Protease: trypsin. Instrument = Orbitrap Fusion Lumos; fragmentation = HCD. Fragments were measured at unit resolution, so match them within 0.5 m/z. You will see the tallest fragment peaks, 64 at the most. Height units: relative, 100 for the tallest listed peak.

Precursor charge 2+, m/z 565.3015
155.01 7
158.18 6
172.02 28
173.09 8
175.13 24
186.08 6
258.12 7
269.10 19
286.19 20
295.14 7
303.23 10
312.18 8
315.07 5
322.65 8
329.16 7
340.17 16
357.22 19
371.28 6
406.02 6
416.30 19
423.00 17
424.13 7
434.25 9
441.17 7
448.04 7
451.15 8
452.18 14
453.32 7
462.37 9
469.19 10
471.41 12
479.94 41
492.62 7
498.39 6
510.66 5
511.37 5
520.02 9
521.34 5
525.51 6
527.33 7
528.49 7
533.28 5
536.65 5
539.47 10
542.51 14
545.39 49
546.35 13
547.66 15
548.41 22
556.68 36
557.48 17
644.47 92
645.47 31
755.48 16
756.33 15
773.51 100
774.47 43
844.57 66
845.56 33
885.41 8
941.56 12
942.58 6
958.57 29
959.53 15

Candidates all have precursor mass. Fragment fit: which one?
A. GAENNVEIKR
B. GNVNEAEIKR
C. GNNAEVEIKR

It is C, GNNAEVEIKR.

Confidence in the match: very strong, 99%
Annotated peaks:
mz,ion
773.51,y6
644.47,y5
844.57,y7
545.39,y4
774.47,y6 isotope
479.94,y8++
556.68,precursor-H2O++
845.56,y7 isotope
645.47,y5 isotope
958.57,y8
172.02,b2
175.13,y1
286.19,b3
416.30,y3
357.22,b4
269.10,b3-NH3
423.00,y7++
755.48,y6-H2O
340.17,b4-NH3
959.53,y8 isotope
546.35,y4 isotope
941.56,y8-NH3
303.23,y2
469.19,b5-NH3
258.12,a3
329.16,a4
527.33,y4-H2O
155.01,b2-NH3
942.58,y8-NH3 isotope
158.18,y1-NH3